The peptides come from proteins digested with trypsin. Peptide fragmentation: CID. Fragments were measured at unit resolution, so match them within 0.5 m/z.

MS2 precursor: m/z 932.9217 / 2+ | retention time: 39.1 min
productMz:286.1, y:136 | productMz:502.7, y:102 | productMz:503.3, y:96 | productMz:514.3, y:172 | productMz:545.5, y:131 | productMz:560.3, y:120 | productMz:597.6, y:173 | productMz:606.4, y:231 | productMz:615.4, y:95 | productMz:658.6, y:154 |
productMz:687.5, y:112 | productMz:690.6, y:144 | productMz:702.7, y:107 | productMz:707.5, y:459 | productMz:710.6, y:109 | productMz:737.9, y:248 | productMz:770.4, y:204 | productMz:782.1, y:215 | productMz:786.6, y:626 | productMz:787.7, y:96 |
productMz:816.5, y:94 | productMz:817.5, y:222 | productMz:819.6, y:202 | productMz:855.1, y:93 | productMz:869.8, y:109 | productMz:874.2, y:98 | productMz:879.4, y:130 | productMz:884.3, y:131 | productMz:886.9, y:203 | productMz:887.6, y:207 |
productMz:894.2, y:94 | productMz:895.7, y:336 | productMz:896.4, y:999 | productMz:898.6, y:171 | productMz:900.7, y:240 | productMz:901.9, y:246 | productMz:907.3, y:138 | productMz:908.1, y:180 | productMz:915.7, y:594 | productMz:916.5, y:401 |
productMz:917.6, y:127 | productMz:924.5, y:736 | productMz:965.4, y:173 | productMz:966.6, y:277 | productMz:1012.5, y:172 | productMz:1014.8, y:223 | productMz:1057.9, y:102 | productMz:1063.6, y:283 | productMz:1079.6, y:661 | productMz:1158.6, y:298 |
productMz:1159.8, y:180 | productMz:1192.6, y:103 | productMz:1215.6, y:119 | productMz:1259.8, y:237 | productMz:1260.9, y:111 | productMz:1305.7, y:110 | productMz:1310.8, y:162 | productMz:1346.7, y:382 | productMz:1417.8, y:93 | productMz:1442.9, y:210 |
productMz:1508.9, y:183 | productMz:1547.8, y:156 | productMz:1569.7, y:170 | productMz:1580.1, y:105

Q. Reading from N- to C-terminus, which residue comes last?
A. G (glycine).

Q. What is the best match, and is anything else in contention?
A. TLAQMQLNEETSNSNQG 99%

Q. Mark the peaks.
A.
545.5 b5
606.4 y6
707.5 y7
786.6 b7
787.7 b7+i
900.7 b8
965.4 y9
1012.5 b9-NH3
1079.6 y10
1158.6 b10
1159.8 b10+i
1192.6 y11
1259.8 b11
1260.9 b11+i
1346.7 b12
1442.9 b13-H2O
1547.8 b14

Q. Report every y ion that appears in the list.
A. y6, y7, y9, y10 and y11.

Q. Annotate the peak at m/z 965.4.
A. The peak at m/z 965.4 is the ion y9, which here means the last 9 residues (EETSNSNQG), charge 1+.

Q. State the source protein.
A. Acetyl-CoA carboxylase, isoform A (Acc, A1Z784), residues 2466 to 2482.